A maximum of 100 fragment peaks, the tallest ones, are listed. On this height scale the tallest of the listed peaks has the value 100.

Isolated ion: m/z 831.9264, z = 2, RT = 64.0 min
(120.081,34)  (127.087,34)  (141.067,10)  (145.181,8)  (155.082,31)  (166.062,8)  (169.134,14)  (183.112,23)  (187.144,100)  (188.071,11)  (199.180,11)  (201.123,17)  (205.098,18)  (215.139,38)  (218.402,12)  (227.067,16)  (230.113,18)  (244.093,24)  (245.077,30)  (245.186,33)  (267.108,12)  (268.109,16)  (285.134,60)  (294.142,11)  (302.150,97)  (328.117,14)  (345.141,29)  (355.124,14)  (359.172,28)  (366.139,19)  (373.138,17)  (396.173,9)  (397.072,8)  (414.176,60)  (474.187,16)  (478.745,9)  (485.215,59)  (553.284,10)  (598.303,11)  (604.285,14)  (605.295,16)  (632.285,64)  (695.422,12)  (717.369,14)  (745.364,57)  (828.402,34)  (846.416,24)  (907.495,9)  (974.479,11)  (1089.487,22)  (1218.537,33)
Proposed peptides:
* FHEAFLTQDEVTLI | 99%
Precursor mass error: +4.9 ppm
Backbone bonds with an ion: 10 of 13
Stretches of unproven order: F1-H2, V11-T12
Fragment matches: 245.186 [y2 +LI], 285.134 [b2 +FH], 414.176 [b3 +E], 485.215 [b4 +A], 632.285 [b5 +F], 745.364 [b6 +L], 846.416 [b7 +T], 974.479 [b8 +Q], 1089.487 [b9 +D], 1218.537 [b10 +E], 396.173 [b3-H2O], 828.402 [b7-H2O], 604.285 [a5], 717.369 [a6], 345.141 [int. TQD], 355.124 [int. QDE-H2O], 373.138 [int. QDE], 120.081 [immonium F]

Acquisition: Sample details: material: conidial surface peptides (trypsin shaving); medium: potato dextrose agar. Cleavage enzyme: trypsin. Instrument | Q Exactive HF.